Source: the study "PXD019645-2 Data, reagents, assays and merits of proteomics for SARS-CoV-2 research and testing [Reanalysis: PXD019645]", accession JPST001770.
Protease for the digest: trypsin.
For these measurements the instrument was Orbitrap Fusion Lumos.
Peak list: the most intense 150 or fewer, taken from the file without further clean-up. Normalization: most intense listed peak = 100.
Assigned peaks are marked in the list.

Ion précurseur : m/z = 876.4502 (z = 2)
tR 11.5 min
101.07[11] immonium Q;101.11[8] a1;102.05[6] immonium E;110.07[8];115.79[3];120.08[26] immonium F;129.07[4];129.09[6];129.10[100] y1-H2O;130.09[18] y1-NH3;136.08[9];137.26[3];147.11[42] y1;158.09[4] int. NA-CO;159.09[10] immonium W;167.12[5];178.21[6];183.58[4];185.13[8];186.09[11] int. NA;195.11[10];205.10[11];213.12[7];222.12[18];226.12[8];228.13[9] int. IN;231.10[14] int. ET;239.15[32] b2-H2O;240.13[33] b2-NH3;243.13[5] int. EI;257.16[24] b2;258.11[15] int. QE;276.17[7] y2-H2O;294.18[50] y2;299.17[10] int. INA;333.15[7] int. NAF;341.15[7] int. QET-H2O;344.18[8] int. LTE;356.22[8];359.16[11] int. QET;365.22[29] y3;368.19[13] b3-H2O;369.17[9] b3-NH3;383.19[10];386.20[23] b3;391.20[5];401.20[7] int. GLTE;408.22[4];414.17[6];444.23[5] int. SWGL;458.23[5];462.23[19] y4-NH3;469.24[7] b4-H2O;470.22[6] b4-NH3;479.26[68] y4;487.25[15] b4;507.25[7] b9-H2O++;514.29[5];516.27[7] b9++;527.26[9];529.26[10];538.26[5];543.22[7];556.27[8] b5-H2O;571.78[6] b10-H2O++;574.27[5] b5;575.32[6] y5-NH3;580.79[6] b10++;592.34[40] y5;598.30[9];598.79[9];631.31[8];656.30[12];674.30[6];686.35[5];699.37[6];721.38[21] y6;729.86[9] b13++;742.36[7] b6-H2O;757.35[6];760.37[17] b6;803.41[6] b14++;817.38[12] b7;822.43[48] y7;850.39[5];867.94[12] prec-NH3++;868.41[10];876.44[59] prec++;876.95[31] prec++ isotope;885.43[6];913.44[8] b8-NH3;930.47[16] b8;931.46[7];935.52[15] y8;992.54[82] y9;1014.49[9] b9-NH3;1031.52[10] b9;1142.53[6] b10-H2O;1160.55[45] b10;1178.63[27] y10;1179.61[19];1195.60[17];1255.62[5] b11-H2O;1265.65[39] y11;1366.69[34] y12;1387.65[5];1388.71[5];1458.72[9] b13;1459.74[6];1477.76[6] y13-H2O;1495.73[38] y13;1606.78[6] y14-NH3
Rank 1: KQETSWGLTEINAFK
Conf.: 0.99
Close rivals: none
Monoisotopic mass: 1750.8890 Da
Mass error: -1.8 ppm
Explained intensity: 80%
Cleavages seen: 13 of 14
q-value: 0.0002
Precursor neutral mass: 1750.886 Da
Stretches of unproven order: K1-Q2